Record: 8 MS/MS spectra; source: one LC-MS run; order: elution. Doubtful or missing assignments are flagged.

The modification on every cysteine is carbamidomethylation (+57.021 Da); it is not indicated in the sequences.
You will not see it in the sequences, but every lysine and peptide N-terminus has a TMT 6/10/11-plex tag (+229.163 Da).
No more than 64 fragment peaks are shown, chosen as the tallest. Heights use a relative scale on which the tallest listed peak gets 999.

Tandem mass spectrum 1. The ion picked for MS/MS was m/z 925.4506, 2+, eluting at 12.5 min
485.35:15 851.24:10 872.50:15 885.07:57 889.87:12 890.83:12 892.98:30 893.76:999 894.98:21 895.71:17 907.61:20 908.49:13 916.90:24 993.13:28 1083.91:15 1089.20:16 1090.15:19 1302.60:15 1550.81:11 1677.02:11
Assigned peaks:
- 485.35: b3
Best candidate: AALM[Oxidation]ESQGQQQEER [0.60]

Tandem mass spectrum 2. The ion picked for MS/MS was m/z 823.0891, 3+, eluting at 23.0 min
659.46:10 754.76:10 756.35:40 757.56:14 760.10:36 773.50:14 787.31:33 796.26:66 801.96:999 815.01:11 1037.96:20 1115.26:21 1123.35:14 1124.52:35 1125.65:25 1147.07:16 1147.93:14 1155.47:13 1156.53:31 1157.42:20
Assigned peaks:
- 760.10: y11++
Best candidate: VM[Oxidation]QTDESNKETANLQER [0.90]
Molecular formula: C95[13C]8H173N27[15N]2O38S
Protein: Biorientation of chromosomes in cell division protein 1-like 1 (BOD1L1, Q8NFC6)

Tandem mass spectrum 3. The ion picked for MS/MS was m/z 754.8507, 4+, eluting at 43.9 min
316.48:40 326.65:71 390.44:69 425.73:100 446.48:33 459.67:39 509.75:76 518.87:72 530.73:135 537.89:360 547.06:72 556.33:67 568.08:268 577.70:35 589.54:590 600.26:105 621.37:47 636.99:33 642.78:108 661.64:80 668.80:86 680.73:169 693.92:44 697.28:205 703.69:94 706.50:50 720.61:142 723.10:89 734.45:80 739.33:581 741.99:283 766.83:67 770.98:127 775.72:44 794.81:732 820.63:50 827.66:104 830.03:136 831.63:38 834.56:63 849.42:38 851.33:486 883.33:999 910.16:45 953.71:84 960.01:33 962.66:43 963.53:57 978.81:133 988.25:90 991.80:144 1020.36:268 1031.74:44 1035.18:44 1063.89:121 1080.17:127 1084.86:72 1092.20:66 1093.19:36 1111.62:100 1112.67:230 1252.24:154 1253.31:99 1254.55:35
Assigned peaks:
- 530.73: y3
- 425.73: y5++
- 600.26: y8++
- 668.80: y9++
- 697.28: y10++
- 883.33: y13++
- 642.78: y14+++
- 1020.36: y16++
- 680.73: y16+++
- 1063.89: y17++
- 741.99: y18+++
- 390.44: b1
- 794.81: b4
- 978.81: b6
- 739.33: b11++
- 910.16: b14++
- 1084.86: b17++
- 830.03: b19+++
- 991.80: y15++ or b15++
Best candidate: CFPCPSGGCPQM[Oxidation]GHYADRYPGK [0.99]
Molecular formula: C124[13C]8H196N34[15N]2O37S4
Protein: Pancreatic triacylglycerol lipase (PNLIP, P16233)

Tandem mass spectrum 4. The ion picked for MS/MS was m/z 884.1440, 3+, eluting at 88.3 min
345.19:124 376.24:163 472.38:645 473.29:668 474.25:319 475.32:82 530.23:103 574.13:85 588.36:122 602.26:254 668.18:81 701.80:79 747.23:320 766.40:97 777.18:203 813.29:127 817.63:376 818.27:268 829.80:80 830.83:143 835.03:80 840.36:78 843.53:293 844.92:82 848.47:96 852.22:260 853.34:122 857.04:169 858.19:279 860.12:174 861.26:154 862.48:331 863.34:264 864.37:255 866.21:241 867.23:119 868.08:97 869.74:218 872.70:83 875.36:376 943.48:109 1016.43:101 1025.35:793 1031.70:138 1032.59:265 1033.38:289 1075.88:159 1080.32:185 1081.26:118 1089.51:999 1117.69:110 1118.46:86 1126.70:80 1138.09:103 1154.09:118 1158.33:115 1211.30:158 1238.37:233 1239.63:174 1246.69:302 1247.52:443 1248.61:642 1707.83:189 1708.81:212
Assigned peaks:
- 376.24: y1
- 473.29: y2
- 943.48: y4
- 472.38: y4++
- 668.18: y7++
- 747.23: y9++
- 1025.35: y15++
- 1154.09: y17++
- 345.19: b1
- 602.26: b3
- 843.53: b6
- 1707.83: b14
- 1033.38: b15++
- 1138.09: b17++
- 852.22: y11-H2O++
- 1089.51: b16++ or y16++
- 1708.81: b14 13C
Best candidate: DEQPSGSVETGFEDKIPK [0.99]
Molecular formula: C108[13C]12H191N24[15N]3O39
Protein: Poly(A) RNA polymerase, mitochondrial (MTPAP, Q9NVV4)

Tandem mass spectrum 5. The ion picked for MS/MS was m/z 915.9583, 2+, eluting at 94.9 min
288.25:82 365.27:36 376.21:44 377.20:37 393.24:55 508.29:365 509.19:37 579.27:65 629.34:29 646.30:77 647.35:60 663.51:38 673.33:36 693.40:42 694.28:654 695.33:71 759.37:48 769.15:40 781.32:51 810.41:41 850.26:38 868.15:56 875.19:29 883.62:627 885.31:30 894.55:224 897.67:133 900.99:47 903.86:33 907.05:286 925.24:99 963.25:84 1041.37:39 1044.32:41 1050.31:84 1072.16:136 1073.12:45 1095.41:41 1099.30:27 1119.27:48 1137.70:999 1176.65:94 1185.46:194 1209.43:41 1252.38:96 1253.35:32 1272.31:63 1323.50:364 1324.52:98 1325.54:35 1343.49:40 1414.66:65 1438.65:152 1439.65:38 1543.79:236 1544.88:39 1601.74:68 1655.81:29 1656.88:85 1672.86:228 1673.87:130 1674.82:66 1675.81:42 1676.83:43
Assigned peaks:
- 288.25: y2
- 646.30: y6
- 759.37: y7
- 963.25: y9
- 1050.31: y10
- 1137.70: y11
- 1252.38: y12
- 1323.50: y13
- 1438.65: y14
- 393.24: b1
- 508.29: b2
- 579.27: b3
- 694.28: b4
- 781.32: b5
- 868.15: b6
- 925.24: b7
- 1072.16: b8
- 1185.46: b9
- 1343.49: b11
- 1414.66: b12
- 1543.79: b13
- 1656.88: b14
- 629.34: y6-NH3
- 850.26: b6-H2O
- 365.27: a1
- 907.05: parent-H2O++
- 509.19: b2 13C
- 695.33: b4 13C
- 1073.12: b8 13C
- 1253.35: y12 13C
- 1324.52: y13 13C
- 1439.65: y14 13C
- 1544.88: b13 13C
Best candidate: YDADSSGFISAAELR [0.99]
Molecular formula: C77[13C]4H124N19[15N]O28
Protein: Secretagogin (SCGN, O76038)

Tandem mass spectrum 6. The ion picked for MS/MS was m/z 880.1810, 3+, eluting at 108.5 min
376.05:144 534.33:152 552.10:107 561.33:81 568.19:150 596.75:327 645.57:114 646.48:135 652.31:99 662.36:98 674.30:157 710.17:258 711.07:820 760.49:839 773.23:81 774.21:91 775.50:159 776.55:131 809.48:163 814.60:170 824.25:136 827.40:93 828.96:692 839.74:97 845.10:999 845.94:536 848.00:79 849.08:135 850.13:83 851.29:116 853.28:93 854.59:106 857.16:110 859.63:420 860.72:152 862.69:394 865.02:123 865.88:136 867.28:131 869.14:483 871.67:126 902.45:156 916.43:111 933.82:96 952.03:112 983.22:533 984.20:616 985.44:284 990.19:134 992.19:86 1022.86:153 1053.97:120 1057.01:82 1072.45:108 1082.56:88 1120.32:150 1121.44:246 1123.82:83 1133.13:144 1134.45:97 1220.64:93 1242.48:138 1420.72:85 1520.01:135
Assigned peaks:
- 674.30: y5
- 773.23: y6
- 1120.32: y9
- 809.48: y14++
- 859.63: y15++
- 1134.45: b6
- 596.75: b7++
- 710.17: b9++
- 828.96: b11++
- 933.82: b13++
- 902.45: b4-H2O
- 983.22: y8 or b14++
Best candidate: KYVATLGVEVHPLVFHTNR [0.99]
Molecular formula: C117[13C]8H198N30[15N]2O30
Protein: GTP-binding nuclear protein Ran (RAN, P62826)

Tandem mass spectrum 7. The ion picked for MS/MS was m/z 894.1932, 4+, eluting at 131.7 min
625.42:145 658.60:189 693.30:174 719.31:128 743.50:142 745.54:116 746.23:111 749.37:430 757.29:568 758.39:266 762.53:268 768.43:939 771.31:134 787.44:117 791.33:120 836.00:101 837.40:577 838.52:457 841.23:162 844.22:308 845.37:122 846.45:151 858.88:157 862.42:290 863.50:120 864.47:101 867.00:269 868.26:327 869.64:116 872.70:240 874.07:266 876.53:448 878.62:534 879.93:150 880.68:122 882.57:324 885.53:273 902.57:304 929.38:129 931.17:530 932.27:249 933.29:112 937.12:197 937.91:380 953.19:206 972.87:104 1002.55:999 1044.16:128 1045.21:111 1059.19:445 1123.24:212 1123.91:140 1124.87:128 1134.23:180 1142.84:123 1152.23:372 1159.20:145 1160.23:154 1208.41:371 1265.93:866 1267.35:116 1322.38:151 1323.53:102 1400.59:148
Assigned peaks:
- 757.29: y7
- 844.22: y8
- 931.17: y9
- 972.87: y25+++
- 771.31: b4
- 837.40: b10++
- 1059.19: b14++
- 1123.24: b15++
- 1208.41: b17++
- 1265.93: b18++
- 1322.38: b19++
- 758.39: y7 13C
- 845.37: y8 13C
- 932.27: y9 13C
Best candidate: WEIIAEDETKEAENQGLDISSPGM[Oxidation]SGHR [0.98]
Molecular formula: C146[13C]8H243N39[15N]2O54S
Protein: Transcription initiation factor TFIID subunit 7 (TAF7, Q15545)

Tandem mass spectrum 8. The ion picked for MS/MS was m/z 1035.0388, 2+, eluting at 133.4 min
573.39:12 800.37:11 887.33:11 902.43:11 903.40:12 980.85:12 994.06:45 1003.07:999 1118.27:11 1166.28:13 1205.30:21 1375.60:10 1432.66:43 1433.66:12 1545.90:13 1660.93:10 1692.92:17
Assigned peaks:
- 1205.30: y10
- 1432.66: y13
- 1433.66: y13 13C
Best candidate: M[Oxidation]FIGGLSWQTTQEGLR [0.90]
Molecular formula: C89[13C]4H146N23[15N]O27S
Protein: RNA-binding protein Musashi homolog 1 (MSI1, O43347)

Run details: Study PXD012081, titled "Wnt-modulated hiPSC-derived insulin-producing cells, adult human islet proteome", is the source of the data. Organism: Homo sapiens. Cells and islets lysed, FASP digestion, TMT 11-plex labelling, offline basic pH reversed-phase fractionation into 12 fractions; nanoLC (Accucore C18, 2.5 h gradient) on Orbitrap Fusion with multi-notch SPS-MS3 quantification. Recorded for this sample: run type: fraction series; material: hiPSC-derived pancreatic endocrine cells and adult pancreatic islets (mixed in TMT pool); extract: basic pH reversed-phase peptide fraction. Proteins were digested with trypsin. The spectra come from Orbitrap Fusion, and fragmentation was by CID. Fragment tolerance: 0.5 m/z.